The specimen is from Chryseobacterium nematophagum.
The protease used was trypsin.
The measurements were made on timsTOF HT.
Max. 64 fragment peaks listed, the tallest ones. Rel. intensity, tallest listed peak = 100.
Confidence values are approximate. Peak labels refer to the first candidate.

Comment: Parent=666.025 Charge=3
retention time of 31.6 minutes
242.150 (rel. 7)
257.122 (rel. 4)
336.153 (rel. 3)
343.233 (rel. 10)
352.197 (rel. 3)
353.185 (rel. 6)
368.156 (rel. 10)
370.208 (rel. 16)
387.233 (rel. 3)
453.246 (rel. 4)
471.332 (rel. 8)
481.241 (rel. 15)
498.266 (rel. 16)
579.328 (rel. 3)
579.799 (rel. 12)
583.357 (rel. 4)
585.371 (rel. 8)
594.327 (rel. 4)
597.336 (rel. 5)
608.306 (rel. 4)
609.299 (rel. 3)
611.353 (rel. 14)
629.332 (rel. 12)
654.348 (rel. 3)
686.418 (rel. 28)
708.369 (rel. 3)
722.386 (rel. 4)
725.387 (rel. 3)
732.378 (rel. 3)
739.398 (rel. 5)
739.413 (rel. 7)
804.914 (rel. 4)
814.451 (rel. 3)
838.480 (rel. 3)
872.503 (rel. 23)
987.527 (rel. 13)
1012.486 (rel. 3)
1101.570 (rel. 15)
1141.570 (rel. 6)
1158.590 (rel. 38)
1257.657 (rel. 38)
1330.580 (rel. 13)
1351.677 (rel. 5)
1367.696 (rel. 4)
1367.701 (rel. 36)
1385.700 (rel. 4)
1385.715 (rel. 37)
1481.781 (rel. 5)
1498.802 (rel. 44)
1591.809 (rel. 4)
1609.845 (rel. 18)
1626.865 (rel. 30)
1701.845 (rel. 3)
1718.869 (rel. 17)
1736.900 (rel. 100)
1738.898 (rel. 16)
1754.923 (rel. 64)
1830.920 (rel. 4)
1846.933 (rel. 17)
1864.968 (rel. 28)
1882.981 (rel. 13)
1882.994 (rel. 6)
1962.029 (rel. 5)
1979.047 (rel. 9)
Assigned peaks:
b2	242.150
internal QQ	257.122
y3	343.233
b3-18	352.197
b3-17	353.185
b3	370.208
y4	471.332
b4-17	481.241
b4	498.266
y10^2	579.799
a5	583.357
y5	585.371
b5-17	594.327
b5	611.353
y11^2	629.332
y6	686.418
b6-17	722.386
b6	739.413
b7	838.480
y7	872.503
y8	987.527
y9	1101.570
y10-17	1141.570
y10	1158.590
y11	1257.657
y12-18	1367.701
y12	1385.715
y13-17	1481.781
y13	1498.802
y14-17	1609.845
y14	1626.865
y15-18	1736.900
y15	1754.923
y16-18	1864.968
y16	1882.981
Candidate: LQQQIQVGNDWTNKPVK (50%); alternatively IQQQIQVGNDWTNKPVK (50%)